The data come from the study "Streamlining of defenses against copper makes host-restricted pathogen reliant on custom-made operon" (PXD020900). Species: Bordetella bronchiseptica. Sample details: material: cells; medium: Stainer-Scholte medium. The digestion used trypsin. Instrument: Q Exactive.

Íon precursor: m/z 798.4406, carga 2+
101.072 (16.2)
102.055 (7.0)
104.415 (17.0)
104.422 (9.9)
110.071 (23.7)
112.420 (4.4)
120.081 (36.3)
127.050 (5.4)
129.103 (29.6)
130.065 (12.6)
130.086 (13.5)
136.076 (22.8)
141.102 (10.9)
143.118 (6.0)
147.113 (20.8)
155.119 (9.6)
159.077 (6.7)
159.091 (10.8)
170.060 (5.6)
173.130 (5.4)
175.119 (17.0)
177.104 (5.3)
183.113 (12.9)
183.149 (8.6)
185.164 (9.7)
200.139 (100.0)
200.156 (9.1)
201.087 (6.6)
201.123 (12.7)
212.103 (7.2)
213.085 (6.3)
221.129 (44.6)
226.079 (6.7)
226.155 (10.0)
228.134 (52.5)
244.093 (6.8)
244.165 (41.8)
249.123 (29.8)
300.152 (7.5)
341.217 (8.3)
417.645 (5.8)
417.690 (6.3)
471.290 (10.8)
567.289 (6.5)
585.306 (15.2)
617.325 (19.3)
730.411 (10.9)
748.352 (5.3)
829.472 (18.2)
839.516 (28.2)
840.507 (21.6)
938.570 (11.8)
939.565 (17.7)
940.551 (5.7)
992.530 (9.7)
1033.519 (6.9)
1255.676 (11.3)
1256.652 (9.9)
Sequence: NILSNDGALNIGAVPK [0.90]
Modified residues: none; Formula: C69H118N20O23; Calculated monoisotopic mass: 1594.8679 Da; Error: -0.8 ppm; Explained intensity: 36%; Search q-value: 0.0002; Protein: Dihydrolipoyl dehydrogenase (lpdA_2, A0ABR4RDU7); Location: 169-184; Measured neutral mass: 1594.867 Da; Residues the ladder does not order: N1-I2, S4-D6, G7-I11, G12-V14
Ion assignments: y1 at 147.113, y2 at 244.165, y5 at 471.290, y10 at 939.565, y13 at 1255.676, b2 at 228.134, b3 at 341.217, y1-H2O at 129.103, y1-NH3 at 130.086, y2-H2O at 226.155, a2 at 200.139, DGA internal at 244.093